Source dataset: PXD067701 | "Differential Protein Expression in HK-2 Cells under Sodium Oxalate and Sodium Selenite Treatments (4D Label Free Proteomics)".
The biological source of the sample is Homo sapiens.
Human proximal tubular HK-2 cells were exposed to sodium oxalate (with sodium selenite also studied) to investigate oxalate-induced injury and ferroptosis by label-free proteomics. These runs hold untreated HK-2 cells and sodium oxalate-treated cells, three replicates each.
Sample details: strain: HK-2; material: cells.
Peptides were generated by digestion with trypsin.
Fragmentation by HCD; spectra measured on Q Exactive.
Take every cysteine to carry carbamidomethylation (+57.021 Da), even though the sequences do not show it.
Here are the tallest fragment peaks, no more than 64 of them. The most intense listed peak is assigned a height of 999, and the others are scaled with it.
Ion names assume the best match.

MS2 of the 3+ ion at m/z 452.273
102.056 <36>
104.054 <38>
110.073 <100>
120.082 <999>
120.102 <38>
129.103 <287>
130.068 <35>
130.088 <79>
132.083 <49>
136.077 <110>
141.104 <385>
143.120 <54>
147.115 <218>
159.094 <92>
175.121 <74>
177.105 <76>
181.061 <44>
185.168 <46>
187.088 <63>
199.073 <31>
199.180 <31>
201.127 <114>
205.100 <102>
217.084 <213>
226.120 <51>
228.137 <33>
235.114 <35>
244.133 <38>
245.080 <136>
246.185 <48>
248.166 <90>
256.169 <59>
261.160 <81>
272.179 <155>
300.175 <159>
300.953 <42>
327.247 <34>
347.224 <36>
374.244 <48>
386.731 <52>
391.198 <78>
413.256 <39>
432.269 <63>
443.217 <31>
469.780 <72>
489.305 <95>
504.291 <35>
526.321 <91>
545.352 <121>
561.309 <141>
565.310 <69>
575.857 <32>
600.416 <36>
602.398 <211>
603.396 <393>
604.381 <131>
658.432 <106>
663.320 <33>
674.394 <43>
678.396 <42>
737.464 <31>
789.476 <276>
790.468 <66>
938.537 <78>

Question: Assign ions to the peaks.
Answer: {"y1": 147.115, "y2": 261.160, "y3": 374.244, "y5": 600.416, "y6": 737.464, "y8": 938.537, "y8 2+": 469.780, "y9 2+": 526.321, "y10 2+": 575.857, "b2": 205.100, "b5": 504.291, "y1-H2O": 129.103, "y1-NH3": 130.088, "y2-NH3": 244.133, "b2-H2O": 187.088, "a2": 177.105, "H immonium": 110.073, "F immonium": 120.082}

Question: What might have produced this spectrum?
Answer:
1. FGVISNHLILNK (confidence 0.99)

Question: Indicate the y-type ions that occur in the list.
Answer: y1, y2, y3, y5, y6, y8, y9 and y10.

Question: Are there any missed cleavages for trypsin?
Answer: None were missed.

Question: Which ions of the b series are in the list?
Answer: b2 and b5.

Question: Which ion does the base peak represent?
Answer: Ion F immonium is the peak at m/z 120.082: the immonium ion of phenylalanine.